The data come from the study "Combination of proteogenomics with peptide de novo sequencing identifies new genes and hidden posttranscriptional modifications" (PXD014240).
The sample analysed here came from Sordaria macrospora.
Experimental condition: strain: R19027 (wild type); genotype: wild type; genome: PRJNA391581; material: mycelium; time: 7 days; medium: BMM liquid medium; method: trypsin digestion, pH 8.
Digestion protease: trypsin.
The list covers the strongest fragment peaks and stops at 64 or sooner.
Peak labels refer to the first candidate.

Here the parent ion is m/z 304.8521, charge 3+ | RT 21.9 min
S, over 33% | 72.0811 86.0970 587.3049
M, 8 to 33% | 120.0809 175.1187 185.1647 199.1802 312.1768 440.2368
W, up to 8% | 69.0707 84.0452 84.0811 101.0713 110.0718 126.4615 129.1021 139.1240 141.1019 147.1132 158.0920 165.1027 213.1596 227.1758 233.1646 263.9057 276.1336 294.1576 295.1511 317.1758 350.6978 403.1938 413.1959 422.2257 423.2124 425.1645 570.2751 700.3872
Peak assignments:
- y1+, 175.12
- y2+, 312.18
- y3+, 440.24
- y4+, 587.30
- y4++, 294.16
- y5+, 700.39
- y5++, 350.70
- b2+, 213.16
- y1-NH3+, 158.09
- y2-NH3+, 295.15
- y3-H2O+, 422.23
- y3-NH3+, 423.21
- y4-NH3+, 570.28
- a2+, 185.16
- int. LI-CO, 199.18
- int. LI, 227.18
- int. FQ, 276.13
- int. FQH, 413.20
- imm. V, 72.08
- imm. Q-NH3, 84.05
- imm. L/I, 86.10
- imm. Q, 101.07
- imm. H, 110.07
- imm. F, 120.08
Candidates, best first: {"VLIFQHR": "99%"}
Calculated monoisotopic mass: 911.5341 Da
Share of listed intensity explained: 94%
Protein's organism: Sordaria macrospora
Residues the ladder does not order: V1-L2